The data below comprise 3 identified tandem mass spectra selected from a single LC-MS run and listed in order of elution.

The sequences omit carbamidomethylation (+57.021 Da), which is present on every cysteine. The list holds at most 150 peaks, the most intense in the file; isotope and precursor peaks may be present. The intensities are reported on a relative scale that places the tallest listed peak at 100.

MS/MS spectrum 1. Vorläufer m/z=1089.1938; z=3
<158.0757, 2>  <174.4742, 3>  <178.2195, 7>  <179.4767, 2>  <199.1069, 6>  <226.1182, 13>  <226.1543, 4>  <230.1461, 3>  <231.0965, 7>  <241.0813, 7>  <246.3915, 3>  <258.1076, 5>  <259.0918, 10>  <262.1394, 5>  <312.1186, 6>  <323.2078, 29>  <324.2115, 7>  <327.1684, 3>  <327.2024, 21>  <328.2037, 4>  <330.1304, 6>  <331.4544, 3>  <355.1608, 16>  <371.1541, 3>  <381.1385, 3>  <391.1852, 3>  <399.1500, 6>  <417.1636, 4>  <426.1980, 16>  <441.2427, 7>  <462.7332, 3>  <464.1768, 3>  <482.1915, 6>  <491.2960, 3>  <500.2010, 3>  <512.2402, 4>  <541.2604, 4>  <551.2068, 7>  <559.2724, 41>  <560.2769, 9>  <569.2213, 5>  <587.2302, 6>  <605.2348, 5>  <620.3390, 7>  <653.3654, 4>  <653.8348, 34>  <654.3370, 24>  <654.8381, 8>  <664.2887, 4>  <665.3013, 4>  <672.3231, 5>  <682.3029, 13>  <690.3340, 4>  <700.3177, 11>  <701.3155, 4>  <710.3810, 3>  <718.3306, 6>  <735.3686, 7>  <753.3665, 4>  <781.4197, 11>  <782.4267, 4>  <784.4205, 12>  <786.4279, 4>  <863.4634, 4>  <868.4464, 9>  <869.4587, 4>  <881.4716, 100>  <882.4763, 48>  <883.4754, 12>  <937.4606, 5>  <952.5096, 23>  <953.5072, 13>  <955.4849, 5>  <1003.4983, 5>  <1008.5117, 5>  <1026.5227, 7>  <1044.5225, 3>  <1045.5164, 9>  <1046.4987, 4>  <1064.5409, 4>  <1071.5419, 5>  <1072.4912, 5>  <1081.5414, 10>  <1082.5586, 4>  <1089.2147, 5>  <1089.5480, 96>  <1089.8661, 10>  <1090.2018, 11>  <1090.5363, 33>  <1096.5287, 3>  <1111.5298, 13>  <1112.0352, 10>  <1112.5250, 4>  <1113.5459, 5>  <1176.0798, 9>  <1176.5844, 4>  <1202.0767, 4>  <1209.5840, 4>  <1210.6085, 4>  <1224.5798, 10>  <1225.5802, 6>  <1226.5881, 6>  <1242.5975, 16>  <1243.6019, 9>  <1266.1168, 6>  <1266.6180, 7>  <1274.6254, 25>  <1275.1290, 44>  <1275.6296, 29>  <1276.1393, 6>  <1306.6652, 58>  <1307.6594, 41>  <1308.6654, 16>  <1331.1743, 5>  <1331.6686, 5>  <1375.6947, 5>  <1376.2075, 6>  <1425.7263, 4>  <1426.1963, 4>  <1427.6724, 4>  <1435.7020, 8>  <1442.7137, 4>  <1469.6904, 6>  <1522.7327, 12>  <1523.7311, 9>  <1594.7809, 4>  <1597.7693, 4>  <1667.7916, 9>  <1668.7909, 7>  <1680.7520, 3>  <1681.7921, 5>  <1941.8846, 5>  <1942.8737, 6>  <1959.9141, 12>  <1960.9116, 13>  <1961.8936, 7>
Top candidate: EEASTSLPTKPTQGASSASEPQEAPPKPAEDK
Posterior probability: 0.99
Not ruled out: none
Peak assignments: internal PT = 199.1069 | internal PQ = 226.1182 | internal KP = 226.1543 | a2 = 231.0965 | b2-H2O = 241.0813 | internal QE = 258.1076 | b2 = 259.0918 | y2 = 262.1394 | b3-H2O = 312.1186 | internal PPK = 323.2078 | internal PPK isotope = 324.2115 | internal PTQ = 327.1684 | internal PTK = 327.2024 | internal PTK isotope = 328.2037 | b3 = 330.1304 | internal EPQ = 355.1608 | y3 = 391.1852 | b4-H2O = 399.1500 | b4 = 417.1636 | internal PQEA = 426.1980 | y8 2+ = 441.2427 | internal PPKPA = 491.2960 | b5-H2O = 500.2010 | y5-H2O = 541.2604 | y5 = 559.2724 | y5 isotope = 560.2769 | b6-H2O = 587.2302 | b6 = 605.2348 | internal PPKPAE = 620.3390 | internal PTKPTQ = 653.3654 | y12 2+ = 653.8348 | y12 2+ isotope = 654.3370 | y12 2+ 2nd isotope = 654.8381 | a7 = 690.3340 | b7-H2O = 700.3177 | b7-H2O isotope = 701.3155 | b7 = 718.3306 | y14-NH3 2+ = 753.3665 | y7 = 784.4205 | y8-H2O = 863.4634 | y8 = 881.4716 | y8 isotope = 882.4763 | y8 2nd isotope = 883.4754 | y9 = 952.5096 | y9 isotope = 953.5072 | b10-H2O = 1026.5227 | b10 = 1044.5225 | y10-NH3 = 1064.5409 | y10 = 1081.5414 | y22 2+ = 1111.5298 | y22 2+ isotope = 1112.0352 | y25-NH3 2+ = 1266.1168 | y25-NH3 2+ isotope = 1266.6180 | y25 2+ = 1274.6254 | y25 2+ isotope = 1275.1290 | y25 2+ 2nd isotope = 1275.6296 | y25 2+ 3rd isotope = 1276.1393 | y12 = 1306.6652 | y12 isotope = 1307.6594 | y12 2nd isotope = 1308.6654 | y26 2+ = 1331.1743 | y26 2+ isotope = 1331.6686 | y13 = 1435.7020 | y14 = 1522.7327 | y14 isotope = 1523.7311 | b20-H2O = 1941.8846 | b20-H2O isotope = 1942.8737 | b20 = 1959.9141 | b20 isotope = 1960.9116

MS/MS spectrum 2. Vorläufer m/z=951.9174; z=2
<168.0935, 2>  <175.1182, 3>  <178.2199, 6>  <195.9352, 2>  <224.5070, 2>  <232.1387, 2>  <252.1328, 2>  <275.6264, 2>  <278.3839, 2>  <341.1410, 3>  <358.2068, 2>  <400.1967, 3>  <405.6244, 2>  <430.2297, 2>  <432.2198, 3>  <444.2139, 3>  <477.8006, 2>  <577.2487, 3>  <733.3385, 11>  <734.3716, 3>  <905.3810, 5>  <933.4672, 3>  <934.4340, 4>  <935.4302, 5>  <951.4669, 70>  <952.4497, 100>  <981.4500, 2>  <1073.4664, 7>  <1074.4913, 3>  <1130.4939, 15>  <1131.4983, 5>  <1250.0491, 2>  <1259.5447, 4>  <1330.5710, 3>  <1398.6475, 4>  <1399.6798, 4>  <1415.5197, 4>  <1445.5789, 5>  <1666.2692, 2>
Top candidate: VGDSVDAEGPAGDSVDAEGR
Posterior probability: 0.90
Not ruled out: none
Peak assignments: y1 = 175.1182 | y2 = 232.1387 | b4-H2O = 341.1410 | y4 = 432.2198 | y7 = 733.3385 | y9 = 905.3810 | y11 = 1073.4664 | y12 = 1130.4939 | y12 isotope = 1131.4983 | y13 = 1259.5447 | y14 = 1330.5710 | y15 = 1445.5789

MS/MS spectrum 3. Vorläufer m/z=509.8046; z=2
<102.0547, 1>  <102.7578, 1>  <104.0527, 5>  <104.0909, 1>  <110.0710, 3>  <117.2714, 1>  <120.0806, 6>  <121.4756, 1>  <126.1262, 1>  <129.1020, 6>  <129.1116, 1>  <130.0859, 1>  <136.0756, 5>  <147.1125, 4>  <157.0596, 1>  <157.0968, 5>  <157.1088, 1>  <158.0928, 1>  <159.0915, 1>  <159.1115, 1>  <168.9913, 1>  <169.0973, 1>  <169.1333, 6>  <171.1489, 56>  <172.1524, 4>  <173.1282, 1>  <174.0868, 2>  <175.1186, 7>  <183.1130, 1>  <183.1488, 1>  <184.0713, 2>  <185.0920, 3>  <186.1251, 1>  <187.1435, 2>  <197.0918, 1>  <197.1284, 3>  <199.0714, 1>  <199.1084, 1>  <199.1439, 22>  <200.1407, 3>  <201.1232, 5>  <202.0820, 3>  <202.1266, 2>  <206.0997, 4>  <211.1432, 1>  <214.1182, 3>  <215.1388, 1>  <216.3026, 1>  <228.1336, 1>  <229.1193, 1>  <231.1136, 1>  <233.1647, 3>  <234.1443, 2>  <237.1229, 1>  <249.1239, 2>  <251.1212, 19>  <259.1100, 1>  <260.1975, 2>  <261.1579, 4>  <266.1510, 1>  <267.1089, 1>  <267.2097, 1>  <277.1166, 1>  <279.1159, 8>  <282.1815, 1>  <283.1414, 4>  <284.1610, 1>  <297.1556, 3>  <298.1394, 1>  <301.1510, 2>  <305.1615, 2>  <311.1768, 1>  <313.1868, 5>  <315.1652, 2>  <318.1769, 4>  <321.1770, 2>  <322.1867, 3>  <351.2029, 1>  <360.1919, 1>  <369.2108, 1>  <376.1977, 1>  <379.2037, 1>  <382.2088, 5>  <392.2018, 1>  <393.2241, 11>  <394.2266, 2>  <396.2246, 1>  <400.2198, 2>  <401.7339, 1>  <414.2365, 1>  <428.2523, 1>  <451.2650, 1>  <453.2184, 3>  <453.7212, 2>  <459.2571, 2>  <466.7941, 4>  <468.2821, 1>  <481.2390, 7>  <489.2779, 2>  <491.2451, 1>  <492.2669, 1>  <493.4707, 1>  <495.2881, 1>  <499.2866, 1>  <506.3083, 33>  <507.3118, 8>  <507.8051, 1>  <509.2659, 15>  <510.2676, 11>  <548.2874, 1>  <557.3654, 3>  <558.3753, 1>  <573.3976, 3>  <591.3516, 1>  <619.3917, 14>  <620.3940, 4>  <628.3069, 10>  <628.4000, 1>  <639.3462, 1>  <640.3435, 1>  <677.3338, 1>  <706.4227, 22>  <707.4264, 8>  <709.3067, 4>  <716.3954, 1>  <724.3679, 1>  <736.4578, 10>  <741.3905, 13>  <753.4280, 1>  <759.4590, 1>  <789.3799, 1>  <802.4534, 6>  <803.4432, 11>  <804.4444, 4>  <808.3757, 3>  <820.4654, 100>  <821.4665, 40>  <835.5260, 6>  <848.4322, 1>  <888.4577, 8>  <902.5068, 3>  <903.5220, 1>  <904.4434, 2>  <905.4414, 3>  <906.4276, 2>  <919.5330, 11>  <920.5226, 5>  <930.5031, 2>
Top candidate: VVNSILAFR
Posterior probability: 0.99
Not ruled out: none
Peak assignments: imm(F) = 120.0806 | imm(R) = 129.1116 | y1-H2O = 157.1088 | y1-NH3 = 158.0928 | a2 = 171.1489 | a2 isotope = 172.1524 | internal SI-CO = 173.1282 | internal NS-CO = 174.0868 | y1 = 175.1186 | internal SI-H2O = 183.1130 | internal NS-H2O = 184.0713 | internal VN-CO = 186.1251 | b2 = 199.1439 | internal SI = 201.1232 | internal NS = 202.0820 | internal SI isotope = 202.1266 | internal VN = 214.1182 | internal VNS-H2O = 283.1414 | internal NSI-H2O = 297.1556 | internal VNS = 301.1510 | y2-NH3 = 305.1615 | b3 = 313.1868 | internal NSI = 315.1652 | y2 = 322.1867 | y3-NH3 = 376.1977 | b4-H2O = 382.2088 | y3 = 393.2241 | y3 isotope = 394.2266 | b4 = 400.2198 | y7-H2O 2+ = 401.7339 | internal VNSI = 414.2365 | internal NSIL = 428.2523 | y8-H2O 2+ = 451.2650 | y4-NH3 = 489.2779 | b5-H2O = 495.2881 | y4 = 506.3083 | y4 isotope = 507.3118 | y5 = 619.3917 | y5 isotope = 620.3940 | y6 = 706.4227 | y6 isotope = 707.4264 | y7-H2O = 802.4534 | y7-NH3 = 803.4432 | y7-NH3 isotope = 804.4444 | y7 = 820.4654 | y7 isotope = 821.4665 | y8-NH3 = 902.5068 | y8 = 919.5330
Likely also present: MFIFYGNK (2+), giving y1 = 147.1125 | b2 = 279.1159 | y3 = 318.1769 | b3 = 392.2018 | y4 = 481.2390 | y5 = 628.3069 | y6 = 741.3905 | y7 = 888.4577

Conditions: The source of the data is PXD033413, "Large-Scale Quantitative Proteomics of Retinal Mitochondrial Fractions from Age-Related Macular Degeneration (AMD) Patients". Sampled organism(s): Homo sapiens. Sample conditions: material: retinal pigment epithelium, organelle-enriched fraction; clinical group: no AMD (Minnesota Grading System stage 1). The peptides result from digestion with trypsin. Which instrument? Orbitrap Fusion Lumos.